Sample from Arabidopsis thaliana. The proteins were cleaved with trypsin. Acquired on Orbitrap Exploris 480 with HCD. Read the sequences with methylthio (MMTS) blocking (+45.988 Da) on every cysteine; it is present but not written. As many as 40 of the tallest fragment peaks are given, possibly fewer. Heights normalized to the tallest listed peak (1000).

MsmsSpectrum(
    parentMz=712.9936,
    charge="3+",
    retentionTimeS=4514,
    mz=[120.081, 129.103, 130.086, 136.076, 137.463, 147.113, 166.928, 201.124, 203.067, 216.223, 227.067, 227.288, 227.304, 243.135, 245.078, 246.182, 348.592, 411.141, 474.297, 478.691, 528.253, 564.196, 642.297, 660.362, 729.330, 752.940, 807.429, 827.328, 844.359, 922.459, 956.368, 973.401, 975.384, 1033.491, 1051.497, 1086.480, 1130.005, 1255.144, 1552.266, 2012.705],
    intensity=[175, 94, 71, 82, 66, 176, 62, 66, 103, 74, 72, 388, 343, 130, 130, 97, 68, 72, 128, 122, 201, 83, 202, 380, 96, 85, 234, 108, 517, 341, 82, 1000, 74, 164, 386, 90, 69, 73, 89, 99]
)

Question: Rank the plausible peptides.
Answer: {"REGNANSDEIEDFGEDIVK": 0.99}

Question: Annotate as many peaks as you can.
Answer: 120.081: imm(F), 129.103: y1-H2O, 130.086: y1-NH3, 147.113: y1, 203.067: int. SD, 227.067: int. DE-H2O, 243.135: int. EI, 245.078: int. DE, 246.182: y2, 474.297: y4, 478.691: b9-NH3(2+), 528.253: b5, 642.297: b6, 660.362: y6, 729.330: b7, 807.429: y7, 827.328: b8-NH3, 844.359: b8, 922.459: y8, 956.368: b9-NH3, 973.401: b9, 1033.491: y9-H2O, 1051.497: y9, 1086.480: b10